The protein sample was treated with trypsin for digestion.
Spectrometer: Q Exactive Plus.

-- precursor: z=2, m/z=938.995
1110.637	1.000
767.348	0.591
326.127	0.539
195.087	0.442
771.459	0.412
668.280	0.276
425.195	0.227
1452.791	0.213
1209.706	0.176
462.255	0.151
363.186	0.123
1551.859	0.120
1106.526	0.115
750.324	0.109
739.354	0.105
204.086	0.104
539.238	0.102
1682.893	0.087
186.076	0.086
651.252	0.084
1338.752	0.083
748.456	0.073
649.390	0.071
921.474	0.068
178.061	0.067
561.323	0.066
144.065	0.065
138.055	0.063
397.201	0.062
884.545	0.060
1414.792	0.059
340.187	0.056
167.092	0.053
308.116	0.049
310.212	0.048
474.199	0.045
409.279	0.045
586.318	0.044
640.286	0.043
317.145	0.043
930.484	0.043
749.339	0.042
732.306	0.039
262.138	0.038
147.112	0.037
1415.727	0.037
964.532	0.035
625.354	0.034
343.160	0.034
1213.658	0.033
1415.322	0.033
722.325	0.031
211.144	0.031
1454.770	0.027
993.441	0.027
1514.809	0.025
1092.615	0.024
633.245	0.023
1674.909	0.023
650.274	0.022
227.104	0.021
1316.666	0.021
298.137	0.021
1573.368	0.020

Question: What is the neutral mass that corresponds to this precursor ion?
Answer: 1875.975 Da, calculated as (m/z − 1.00728) × 2.

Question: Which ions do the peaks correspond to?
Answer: 147.112 (y1) | 167.092 (a2) | 195.087 (b2) | 211.144 (internal IP) | 227.104 (internal PE) | 262.138 (y2) | 308.116 (b3-H2O) | 310.212 (internal PLV) | 326.127 (b3) | 340.187 (internal PEI) | 343.160 (internal VNE) | 363.186 (y3) | 397.201 (a4) | 409.279 (internal PLVV) | 425.195 (b4) | 462.255 (y4) | 474.199 (internal MVNE) | 539.238 (b5) | 561.323 (y5) | 625.354 (internal PLVVTD) | 640.286 (a6) | 649.390 (internal PEIPLV) | 650.274 (b6-H2O) | 651.252 (b6-NH3) | 668.280 (b6) | 739.354 (a7) | 749.339 (b7-H2O) | 750.324 (b7-NH3) | 767.348 (b7) | 771.459 (y7) | 884.545 (y8) | 930.484 (p-NH3^2) | 993.441 (b9) | 1106.526 (b10) | 1110.637 (y10) | 1209.706 (y11) | 1316.666 (b12) | 1338.752 (y12) | 1415.727 (b13) | 1452.791 (y13) | 1514.809 (b14) | 1551.859 (y14) | 1682.893 (y15)

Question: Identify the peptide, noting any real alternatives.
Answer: GHMVNEVPEIPLVVTDK, 99%